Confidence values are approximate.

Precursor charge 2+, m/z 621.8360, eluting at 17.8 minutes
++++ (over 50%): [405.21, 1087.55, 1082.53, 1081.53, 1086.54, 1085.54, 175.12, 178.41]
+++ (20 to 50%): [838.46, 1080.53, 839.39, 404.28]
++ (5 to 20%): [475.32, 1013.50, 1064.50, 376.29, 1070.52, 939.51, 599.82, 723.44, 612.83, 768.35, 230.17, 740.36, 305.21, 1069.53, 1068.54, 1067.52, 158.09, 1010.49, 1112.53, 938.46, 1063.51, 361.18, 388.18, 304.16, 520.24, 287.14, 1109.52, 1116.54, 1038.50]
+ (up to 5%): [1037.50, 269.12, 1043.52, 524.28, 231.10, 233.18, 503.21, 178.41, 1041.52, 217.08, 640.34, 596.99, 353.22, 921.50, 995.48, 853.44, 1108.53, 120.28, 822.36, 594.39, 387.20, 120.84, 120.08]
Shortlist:
1) [TMTpro]-VAFTDTER, confident
Elemental formula: C48[13C]7H88N12[15N]2O18
Precursor mass error: -0.2 ppm
Explained intensity: 35%
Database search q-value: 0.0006
Termini: one end was not made by the enzyme
Order not shown by the fragments: F3-T4
Fragment matches: [(120.08, "imm F"), (158.09, "y1-NH3"), (175.12, "y1"), (287.14, "y2-NH3"), (304.16, "y2"), (305.21, "whole tag"), (376.29, "a1"), (387.20, "y3-H2O"), (388.18, "y3-NH3"), (404.28, "b1"), (405.21, "y3"), (475.32, "b2"), (503.21, "y4-NH3"), (520.24, "y4"), (594.39, "a3"), (612.83, "precursor-H2O++"), (723.44, "b4"), (768.35, "y6"), (822.36, "y7-NH3"), (838.46, "b5"), (839.39, "y7"), (921.50, "b6-H2O"), (939.51, "b6")]

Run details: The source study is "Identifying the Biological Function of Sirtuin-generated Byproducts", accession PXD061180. Derived from Homo sapiens. Experimental condition: strain: HCT116; material: cell lysate; extract: soluble fraction after 48-58 °C heat gradient; multiplexed treatments: water control, O-acetyl-ADP-ribose, ADP-ribose, nicotinamide, NAD, AMP (1 mM each). Protease used: trypsin. Acquisition details: instrument Orbitrap Fusion Lumos, fragmentation HCD.